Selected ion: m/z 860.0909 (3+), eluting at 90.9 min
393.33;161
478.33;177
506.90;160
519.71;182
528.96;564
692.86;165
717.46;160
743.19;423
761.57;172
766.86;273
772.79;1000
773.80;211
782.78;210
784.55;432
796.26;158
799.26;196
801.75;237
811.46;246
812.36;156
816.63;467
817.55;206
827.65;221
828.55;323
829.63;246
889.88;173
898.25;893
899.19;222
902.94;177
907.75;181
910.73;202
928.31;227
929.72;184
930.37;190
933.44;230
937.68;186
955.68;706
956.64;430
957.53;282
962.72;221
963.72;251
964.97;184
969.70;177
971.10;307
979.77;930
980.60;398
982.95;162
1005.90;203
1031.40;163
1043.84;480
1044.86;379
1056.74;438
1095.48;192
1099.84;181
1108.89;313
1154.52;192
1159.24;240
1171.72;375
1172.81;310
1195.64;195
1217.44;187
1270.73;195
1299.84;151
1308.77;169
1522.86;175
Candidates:
1. FDTEKYYFTIVDTPGHRDFVK, confident, 99%
Mods: none
Molecular formula: C121H172N28O35
Mass error: -1.2 ppm
Backbone bonds with an ion: 11 of 20
From protein: Elongation factor 1-alpha (tef1a2, D4GWR0)
Location: 79-99
Taxon: Haloferax volcanii
Observed mass: 2577.251 Da
Ion assignments:
393.33;161 (y3+)
478.33;177 (unassigned)
506.90;160 (unassigned)
519.71;182 (unassigned)
528.96;564 (y9++)
692.86;165 (y12++)
717.46;160 (unassigned)
743.19;423 (y13++)
761.57;172 (unassigned)
766.86;273 (unassigned)
772.79;1000 (unassigned)
773.80;211 (unassigned)
782.78;210 (unassigned)
784.55;432 (b6+)
796.26;158 (unassigned)
799.26;196 (unassigned)
801.75;237 (unassigned)
811.46;246 (y20+++ or b20+++)
812.36;156 (unassigned)
816.63;467 (y14++)
817.55;206 (unassigned)
827.65;221 (unassigned)
828.55;323 (unassigned)
829.63;246 (unassigned)
889.88;173 (b15++ or y15-NH3++)
898.25;893 (y15++)
899.19;222 (unassigned)
902.94;177 (unassigned)
907.75;181 (unassigned)
910.73;202 (unassigned)
928.31;227 (unassigned)
929.72;184 (unassigned)
930.37;190 (unassigned)
933.44;230 (unassigned)
937.68;186 (y8-H2O+)
955.68;706 (y8+)
956.64;430 (y8+ iso1)
957.53;282 (unassigned)
962.72;221 (unassigned)
963.72;251 (unassigned)
964.97;184 (unassigned)
969.70;177 (unassigned)
971.10;307 (unassigned)
979.77;930 (y16++)
980.60;398 (unassigned)
982.95;162 (unassigned)
1005.90;203 (unassigned)
1031.40;163 (unassigned)
1043.84;480 (y17++)
1044.86;379 (unassigned)
1056.74;438 (y9+)
1095.48;192 (unassigned)
1099.84;181 (unassigned)
1108.89;313 (unassigned)
1154.52;192 (unassigned)
1159.24;240 (unassigned)
1171.72;375 (y10+)
1172.81;310 (y10+ iso1)
1195.64;195 (b9+)
1217.44;187 (unassigned)
1270.73;195 (y11+)
1299.84;151 (unassigned)
1308.77;169 (b10+)
1522.86;175 (b12+)

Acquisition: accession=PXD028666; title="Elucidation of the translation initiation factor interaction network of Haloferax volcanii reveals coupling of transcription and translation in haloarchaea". Sample origin: Haloferax volcanii. Cleavage enzyme: trypsin. Instrument: LTQ Orbitrap Velos, CID. Expect fragment mass errors of up to 0.5 m/z.